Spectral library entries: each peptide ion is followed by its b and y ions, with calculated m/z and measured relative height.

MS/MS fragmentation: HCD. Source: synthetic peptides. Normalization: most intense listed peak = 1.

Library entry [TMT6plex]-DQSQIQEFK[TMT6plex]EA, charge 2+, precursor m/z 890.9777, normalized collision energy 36
'345.197','1.000' b1
'473.256','0.517' b2
'560.288','0.379' b3
'576.355','0.483' y3
'688.346','1.000' b4
'723.424','0.552' y4
'781.933','0.517' b9++
'801.430','0.586' b5
'846.454','0.586' b10++
'852.466','0.379' y5
'929.489','0.448' b6
'980.525','0.517' y6
'1058.532','0.448' b7
'1093.609','0.207' y7
'1205.600','0.172' b8
'1221.668','0.103' y8
'1308.700','0.138' y9
'1436.758','0.103' y10

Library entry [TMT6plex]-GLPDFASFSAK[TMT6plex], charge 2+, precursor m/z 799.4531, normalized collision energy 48
'287.192','1.000' b1
'376.276','0.180' y1
'400.276','0.340' b2
'447.313','0.100' y2
'497.328','0.010' b3
'534.345','0.100' y3
'612.355','0.310' b4
'681.413','0.040' y4
'759.424','0.040' b5
'768.445','0.040' y5
'830.461','0.040' b6
'839.482','0.020' y6
'917.493','0.020' b7
'986.551','0.020' y7
'1198.631','0.010' y9

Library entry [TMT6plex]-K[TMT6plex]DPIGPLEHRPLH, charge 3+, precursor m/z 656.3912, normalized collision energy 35
'156.077','0.070' y1
'294.218','0.020' b1++
'351.731','1.000' b2++
'366.214','0.030' y3
'400.258','0.040' b3++
'456.800','0.090' b4++
'485.310','0.050' b5++
'499.780','0.020' y8++
'522.315','0.030' y4
'528.291','0.040' y9++
'533.837','0.010' b6++
'590.379','0.030' b7++
'633.359','0.040' y11++
'654.900','0.080' b8++
'659.374','0.090' y5
'702.455','0.070' b2
'723.429','0.020' b9++
'788.416','0.020' y6
'801.480','0.020' b10++
'901.500','0.020' y7
'912.592','0.010' b4
'969.613','0.010' b5
'998.553','0.040' y8
'1055.574','0.100' y9
'1265.711','0.300' y11

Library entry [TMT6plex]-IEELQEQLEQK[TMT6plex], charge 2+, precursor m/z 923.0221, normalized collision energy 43
'343.254','0.400' b1
'376.276','0.450' y1
'472.297','0.690' b2
'504.334','0.380' y2
'601.339','1.000' b3
'633.377','0.350' y3
'714.424','0.430' b4
'746.461','0.230' y4
'842.482','0.390' b5
'874.520','0.160' y5
'971.525','0.260' b6
'1003.562','0.080' y6
'1099.583','0.230' b7
'1341.710','0.060' b9

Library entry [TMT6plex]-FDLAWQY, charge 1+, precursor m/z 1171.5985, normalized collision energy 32
'377.239','0.100' b1
'492.266','0.800' b2
'605.350','0.580' b3
'676.387','1.000' b4
'862.466','0.340' b5
'990.525','0.240' b6

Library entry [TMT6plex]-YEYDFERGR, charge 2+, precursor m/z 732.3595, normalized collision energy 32
'175.119','0.174' y1
'232.140','0.163' y2
'388.242','0.163' y3
'393.234','0.130' b1
'522.276','0.250' b2
'616.793','0.109' b7++
'645.304','0.141' b8++
'664.353','0.533' y5
'685.339','0.109' b3
'779.379','0.054' y6
'800.366','1.000' b4
'942.443','0.109' y7
'947.435','0.130' b5
'1071.485','0.087' y8
'1076.477','0.272' b6
'1232.578','0.076' b7
'1289.600','0.261' b8